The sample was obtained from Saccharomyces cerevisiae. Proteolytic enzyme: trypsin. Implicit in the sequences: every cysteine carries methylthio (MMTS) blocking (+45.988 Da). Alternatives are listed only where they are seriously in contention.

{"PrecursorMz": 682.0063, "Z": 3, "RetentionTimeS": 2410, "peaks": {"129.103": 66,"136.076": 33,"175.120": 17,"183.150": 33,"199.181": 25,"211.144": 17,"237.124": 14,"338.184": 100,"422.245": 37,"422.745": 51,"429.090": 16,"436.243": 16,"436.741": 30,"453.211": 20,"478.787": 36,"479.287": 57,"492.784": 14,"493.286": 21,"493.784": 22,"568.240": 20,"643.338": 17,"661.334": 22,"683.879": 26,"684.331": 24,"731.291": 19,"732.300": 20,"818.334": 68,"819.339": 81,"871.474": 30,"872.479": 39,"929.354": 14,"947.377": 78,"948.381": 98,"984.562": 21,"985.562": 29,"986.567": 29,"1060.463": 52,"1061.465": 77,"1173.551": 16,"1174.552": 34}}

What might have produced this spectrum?
KGTMKDPIIIESYDDYR
Assignment confidence: secure, 99%

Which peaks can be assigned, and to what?
175.120 -> y1 | 338.184 -> y2 | 453.211 -> y3 | 568.240 -> y4 | 818.334 -> y6 | 947.377 -> y7 | 1060.463 -> y8 | 1173.551 -> y9 | 661.334 -> b6 | 871.474 -> b8 | 436.243 -> b8^2+ | 984.562 -> b9 | 492.784 -> b9^2+ | 136.076 -> imm Y